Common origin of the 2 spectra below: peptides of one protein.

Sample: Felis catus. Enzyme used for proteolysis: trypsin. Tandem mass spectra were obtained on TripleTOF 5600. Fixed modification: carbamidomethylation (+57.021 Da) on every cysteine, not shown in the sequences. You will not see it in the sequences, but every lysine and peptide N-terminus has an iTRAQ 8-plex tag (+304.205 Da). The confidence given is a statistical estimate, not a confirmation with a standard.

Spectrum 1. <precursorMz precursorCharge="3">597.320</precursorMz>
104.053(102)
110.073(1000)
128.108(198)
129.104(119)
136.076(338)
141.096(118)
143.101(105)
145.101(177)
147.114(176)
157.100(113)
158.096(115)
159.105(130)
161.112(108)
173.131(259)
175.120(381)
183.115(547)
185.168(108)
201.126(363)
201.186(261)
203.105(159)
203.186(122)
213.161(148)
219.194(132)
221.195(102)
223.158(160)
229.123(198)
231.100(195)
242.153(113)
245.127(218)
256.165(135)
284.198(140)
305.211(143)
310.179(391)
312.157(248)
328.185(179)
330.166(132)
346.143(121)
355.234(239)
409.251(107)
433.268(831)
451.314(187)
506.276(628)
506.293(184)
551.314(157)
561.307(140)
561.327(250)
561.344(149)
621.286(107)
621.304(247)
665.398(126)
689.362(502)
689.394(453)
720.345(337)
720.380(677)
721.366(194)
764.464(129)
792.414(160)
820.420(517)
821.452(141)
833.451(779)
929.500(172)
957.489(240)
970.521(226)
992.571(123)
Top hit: QQQMHIVDMLSR, 90%
Ion assignments:
104.053,immonium M
110.073,immonium H
173.131,int(LS-CO)
175.120,y1
183.115,int(LS-H2O)
201.126,int(LS)
213.161,int(IV)
245.127,y2-NH3
305.211,cleaved tag
328.185,int(IVD)
346.143,int(VDM)
433.268,b1
506.276,y4
561.327,b2
621.304,y5
689.394,b3
720.380,y6
820.420,b4
833.451,y7
957.489,b5
970.521,y8

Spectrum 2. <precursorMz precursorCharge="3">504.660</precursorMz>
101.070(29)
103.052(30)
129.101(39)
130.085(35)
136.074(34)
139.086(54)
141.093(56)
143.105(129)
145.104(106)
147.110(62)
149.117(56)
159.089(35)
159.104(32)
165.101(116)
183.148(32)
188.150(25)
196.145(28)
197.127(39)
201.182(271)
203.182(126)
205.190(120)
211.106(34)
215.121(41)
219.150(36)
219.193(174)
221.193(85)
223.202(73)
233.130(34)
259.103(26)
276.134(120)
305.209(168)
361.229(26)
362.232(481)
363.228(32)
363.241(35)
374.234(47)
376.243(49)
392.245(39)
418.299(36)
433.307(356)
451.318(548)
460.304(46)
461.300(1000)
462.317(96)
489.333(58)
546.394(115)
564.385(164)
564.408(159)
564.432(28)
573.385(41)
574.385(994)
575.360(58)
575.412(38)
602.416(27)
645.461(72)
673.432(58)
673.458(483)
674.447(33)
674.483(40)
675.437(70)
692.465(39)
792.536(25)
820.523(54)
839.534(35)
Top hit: GVLVFQLK, 99%
Ion assignments:
101.070,immonium Q
276.134,int(FQ)
362.232,b1
433.307,a2
451.318,y1
461.300,b2
546.394,a3
564.408,y2
574.385,b3
645.461,a4
673.458,b4
674.447,y3-H2O
675.437,y3-NH3
692.465,y3
820.523,b5
839.534,y4

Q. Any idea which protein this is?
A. Afadin, adherens junction formation factor (AFDN, A0ABI7ZT48).